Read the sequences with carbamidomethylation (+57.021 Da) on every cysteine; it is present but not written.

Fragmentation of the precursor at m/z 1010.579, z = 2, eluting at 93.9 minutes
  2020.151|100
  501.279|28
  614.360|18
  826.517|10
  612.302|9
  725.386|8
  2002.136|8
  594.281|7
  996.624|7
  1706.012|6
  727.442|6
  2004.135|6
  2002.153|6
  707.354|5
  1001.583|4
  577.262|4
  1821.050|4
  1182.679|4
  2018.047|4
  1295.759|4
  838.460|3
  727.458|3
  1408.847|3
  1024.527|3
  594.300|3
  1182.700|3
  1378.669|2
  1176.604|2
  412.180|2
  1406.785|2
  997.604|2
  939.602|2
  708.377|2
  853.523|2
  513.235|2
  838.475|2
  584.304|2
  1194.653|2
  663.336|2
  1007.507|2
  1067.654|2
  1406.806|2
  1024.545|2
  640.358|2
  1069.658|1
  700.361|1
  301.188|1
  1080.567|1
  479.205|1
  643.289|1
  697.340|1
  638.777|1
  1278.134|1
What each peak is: 501.279 (y4+), 614.360 (y5+), 727.442 (y6+), 826.517 (y7+), 939.602 (y8+), 996.624 (y9+), 1067.654 (y10+), 1182.679 (y11+), 1295.759 (y12+), 1408.847 (y13+), 1706.012 (y16+), 853.523 (y16++), 1821.050 (y17+), 412.180 (b4+), 513.235 (b5+), 612.302 (b6+), 725.386 (b7+), 838.460 (b8+), 1024.527 (b10+), 1194.653 (b12+), 1406.785 (b14+), 594.281 (b6-H2O+), 1007.507 (b10-NH3+), 1176.604 (b12-H2O+), 584.304 (a6+), 1001.583 (prec-H2O++), 2020.151 (prec+)
Sequence: QADPTVLLDAGIVILPQTR, probability 99%
Modifications: none
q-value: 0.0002
Stretches of unproven order: Q1-A2, P16-R19

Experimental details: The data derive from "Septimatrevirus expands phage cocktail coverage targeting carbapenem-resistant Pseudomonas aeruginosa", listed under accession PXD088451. Enzyme: trypsin. Mass spectrometer: timsTOF HT.